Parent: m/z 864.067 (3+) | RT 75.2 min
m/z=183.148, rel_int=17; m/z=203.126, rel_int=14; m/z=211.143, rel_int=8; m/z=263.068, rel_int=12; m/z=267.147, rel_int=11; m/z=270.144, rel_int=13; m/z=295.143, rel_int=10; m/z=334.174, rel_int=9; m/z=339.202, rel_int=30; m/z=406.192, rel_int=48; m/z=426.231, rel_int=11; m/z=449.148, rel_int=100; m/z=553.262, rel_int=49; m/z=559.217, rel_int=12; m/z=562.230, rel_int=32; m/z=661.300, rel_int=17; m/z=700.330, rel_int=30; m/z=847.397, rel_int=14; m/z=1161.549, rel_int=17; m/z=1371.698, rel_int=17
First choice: M[Oxidation]DWLVPATC[Carbamidomethyl]EPIQSVFFFSGDK 90%
Modifications: oxidation on M1 and carbamidomethylation on C9 | Chemical formula: C119H172N26O35S2 | Matched intensity: 97% | Backbone bonds with an ion: 10 of 21 | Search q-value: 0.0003 | Precursor neutral mass: 2589.179 Da | Order not shown by the fragments: M1-D2, P6-E10, P11-I12, Q13-V15, S19-K22
Fragment ions: internal PI-CO 183.148, internal PI 211.143, b2 263.068, internal FF-CO 267.147, internal PAT 270.144, internal FF 295.143, internal SVF 334.174, internal PIQ 339.202, y4 406.192, internal PIQS 426.231, b3 449.148, y5 553.262, internal PATC[Carbamidomethyl]E 559.217, b4 562.230, b5 661.300, y6 700.330, y7 847.397, y10 1161.549, y12 1371.698

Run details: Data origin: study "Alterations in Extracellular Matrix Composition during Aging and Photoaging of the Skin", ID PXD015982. Sampled organism(s): Homo sapiens. Sample conditions: material: skin, forearm (sun-exposed). enzyme=trypsin. Acquired on LTQ Orbitrap Velos.